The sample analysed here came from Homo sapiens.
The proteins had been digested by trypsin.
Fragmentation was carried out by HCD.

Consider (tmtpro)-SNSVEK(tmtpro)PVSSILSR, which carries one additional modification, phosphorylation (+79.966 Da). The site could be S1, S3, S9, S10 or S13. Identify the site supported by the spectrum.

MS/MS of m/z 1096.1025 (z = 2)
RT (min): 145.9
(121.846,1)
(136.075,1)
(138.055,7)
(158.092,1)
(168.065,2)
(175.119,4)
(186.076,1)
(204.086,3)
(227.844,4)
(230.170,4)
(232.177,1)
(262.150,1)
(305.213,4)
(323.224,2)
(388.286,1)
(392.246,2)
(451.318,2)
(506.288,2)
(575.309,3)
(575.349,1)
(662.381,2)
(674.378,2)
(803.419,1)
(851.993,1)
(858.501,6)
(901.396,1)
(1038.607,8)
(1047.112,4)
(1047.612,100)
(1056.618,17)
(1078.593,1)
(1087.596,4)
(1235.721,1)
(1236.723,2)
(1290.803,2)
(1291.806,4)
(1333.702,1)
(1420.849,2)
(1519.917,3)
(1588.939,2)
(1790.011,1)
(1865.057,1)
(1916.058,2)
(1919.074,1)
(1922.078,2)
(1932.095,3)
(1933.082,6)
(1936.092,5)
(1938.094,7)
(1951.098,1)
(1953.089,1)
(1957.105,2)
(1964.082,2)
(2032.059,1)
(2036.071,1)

b1 at 392.246 and b2 at 506.288 can be explained by S3 but not by S1. For y6 at 662.381, y8 at 858.501 and y9 at 1290.803, S3 gives a match and placement on S9 gives none. S3 fits y6 at 662.381, y8 at 858.501 and y9 at 1290.803; the alternative, S10, fails to. Localized to S3: (tmtpro)-SNS(ph)VEK(tmtpro)PVSSILSR.

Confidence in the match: 99%
Marked peaks: 158.092 (y1-NH3), 175.119 (y1), 262.150 (y2), 305.213 (tag ion), 392.246 (b1), 506.288 (b2), 575.309 (b3-H3PO4), 575.349 (y5), 662.381 (y6), 674.378 (b4-H3PO4), 803.419 (b5-H3PO4), 858.501 (y8), 901.396 (b5), 1047.112 (p-H3PO4²⁺), 1087.596 (p-NH3²⁺), 1235.721 (b6-H3PO4), 1236.723 (b6-H3PO4 iso1), 1290.803 (y9), 1333.702 (b6)